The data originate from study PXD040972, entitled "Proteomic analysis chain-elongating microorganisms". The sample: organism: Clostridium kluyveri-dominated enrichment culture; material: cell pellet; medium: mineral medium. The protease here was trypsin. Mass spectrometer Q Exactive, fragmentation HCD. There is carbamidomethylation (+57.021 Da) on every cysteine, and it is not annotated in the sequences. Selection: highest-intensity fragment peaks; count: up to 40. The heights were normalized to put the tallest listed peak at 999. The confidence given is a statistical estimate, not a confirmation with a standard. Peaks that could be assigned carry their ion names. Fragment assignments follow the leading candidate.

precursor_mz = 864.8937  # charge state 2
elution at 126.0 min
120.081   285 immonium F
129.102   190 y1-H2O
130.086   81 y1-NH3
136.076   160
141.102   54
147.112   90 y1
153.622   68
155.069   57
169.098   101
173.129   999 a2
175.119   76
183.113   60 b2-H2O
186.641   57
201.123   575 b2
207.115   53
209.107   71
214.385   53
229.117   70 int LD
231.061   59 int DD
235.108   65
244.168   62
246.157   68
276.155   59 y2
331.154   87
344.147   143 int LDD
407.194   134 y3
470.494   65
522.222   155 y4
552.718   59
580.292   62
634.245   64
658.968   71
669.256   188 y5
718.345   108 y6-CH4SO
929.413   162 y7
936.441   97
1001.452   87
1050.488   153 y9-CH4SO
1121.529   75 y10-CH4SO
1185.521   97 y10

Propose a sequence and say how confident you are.
SILDDANAFIM(+15.99)DMEK (0.99)